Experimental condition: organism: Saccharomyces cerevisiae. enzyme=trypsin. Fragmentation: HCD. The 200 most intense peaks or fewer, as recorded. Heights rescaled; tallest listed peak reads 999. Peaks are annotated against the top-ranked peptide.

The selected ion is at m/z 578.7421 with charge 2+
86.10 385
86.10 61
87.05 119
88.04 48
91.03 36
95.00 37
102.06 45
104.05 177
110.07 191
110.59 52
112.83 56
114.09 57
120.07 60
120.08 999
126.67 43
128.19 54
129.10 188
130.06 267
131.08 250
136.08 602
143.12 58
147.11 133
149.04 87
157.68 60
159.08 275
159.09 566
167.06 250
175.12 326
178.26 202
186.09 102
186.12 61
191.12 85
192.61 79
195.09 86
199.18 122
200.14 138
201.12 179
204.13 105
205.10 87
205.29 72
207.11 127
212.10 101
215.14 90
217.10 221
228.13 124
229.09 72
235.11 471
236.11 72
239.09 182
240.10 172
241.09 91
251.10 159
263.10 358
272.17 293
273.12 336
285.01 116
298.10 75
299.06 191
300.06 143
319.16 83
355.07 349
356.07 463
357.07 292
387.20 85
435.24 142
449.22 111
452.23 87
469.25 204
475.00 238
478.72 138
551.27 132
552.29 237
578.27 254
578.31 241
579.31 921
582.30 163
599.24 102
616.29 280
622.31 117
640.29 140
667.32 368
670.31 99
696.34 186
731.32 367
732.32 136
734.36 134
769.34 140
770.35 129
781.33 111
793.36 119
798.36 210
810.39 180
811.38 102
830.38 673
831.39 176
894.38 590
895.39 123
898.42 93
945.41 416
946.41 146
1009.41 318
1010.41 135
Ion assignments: 175.12 = y1 +R, 616.29 = y4 +M[+15.9949]FF, 731.32 = y5 +D, 894.38 = y6 +Y, 1009.41 = y7 +D, 263.10 = b2 +FD, 452.23 = y3-NH3, 552.29 = y4-CH4SO, 667.32 = y5-CH4SO, 830.38 = y6-CH4SO, 945.41 = y7-CH4SO, 235.11 = a2, 88.04 = Imm-D, 104.05 = Imm-M, 120.08 = Imm-F, 136.08 = Imm-Y, 236.11 = a2 iso1, 732.32 = y5 iso1, 831.39 = y6-CH4SO iso1, 895.39 = y6 iso1, 946.41 = y7-CH4SO iso1, 1010.41 = y7 iso1
Assignment: FDYDM[+15.9949]FFR
Match probability: 99%
PTMs: oxidation on M5 | Calculated mass: 1155.4695 Da | Cleavages seen: 5 of 7 | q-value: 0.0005 | Order not fixed by the main ion series: M5-F7